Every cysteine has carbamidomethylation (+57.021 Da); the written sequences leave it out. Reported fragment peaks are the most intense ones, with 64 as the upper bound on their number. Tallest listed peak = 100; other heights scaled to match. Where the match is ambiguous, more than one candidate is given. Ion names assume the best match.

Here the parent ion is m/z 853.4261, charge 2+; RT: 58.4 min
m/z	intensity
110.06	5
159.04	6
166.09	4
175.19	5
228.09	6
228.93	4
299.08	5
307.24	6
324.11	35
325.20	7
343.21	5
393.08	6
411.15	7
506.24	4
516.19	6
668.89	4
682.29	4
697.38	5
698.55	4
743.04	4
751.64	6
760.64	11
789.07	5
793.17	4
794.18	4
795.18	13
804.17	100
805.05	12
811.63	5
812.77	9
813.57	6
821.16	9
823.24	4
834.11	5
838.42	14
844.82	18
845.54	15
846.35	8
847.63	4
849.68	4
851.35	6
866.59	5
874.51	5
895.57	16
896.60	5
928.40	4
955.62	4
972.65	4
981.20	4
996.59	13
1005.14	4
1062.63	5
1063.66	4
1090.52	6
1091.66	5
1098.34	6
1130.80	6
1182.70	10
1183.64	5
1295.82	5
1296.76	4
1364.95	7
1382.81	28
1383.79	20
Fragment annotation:
  110.06 Imm-H
  175.19 y(1)
  324.11 b(2)
  343.21 y(3)
  411.15 b(3)
  506.24 b(4)-H2O
  697.38 y(6)
  760.64 y(14)++
  844.82 p-H2O++
  895.57 y(8)
  896.60 y(8) iso1
  996.59 y(9)
  1182.70 y(11)
  1183.64 y(11) iso1
  1295.82 y(12)
  1296.76 y(12) iso1
  1382.81 y(13)
  1383.79 y(13) iso1
Proposed sequence: WHSLGETPTPWAPAR [very high]
Theoretical neutral mass: 1704.8372 Da | Mass error: +0.2 ppm | Share of listed intensity explained: 36% | Bonds covered: 9 of 14 | Protein's organism: Toxoplasma gondii

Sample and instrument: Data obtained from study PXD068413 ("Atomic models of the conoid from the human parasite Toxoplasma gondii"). The analysed material came from Toxoplasma gondii. Proteolysis was carried out with trypsin. Data acquired on Orbitrap Eclipse. MS2 resolution: low (0.5 m/z tolerance).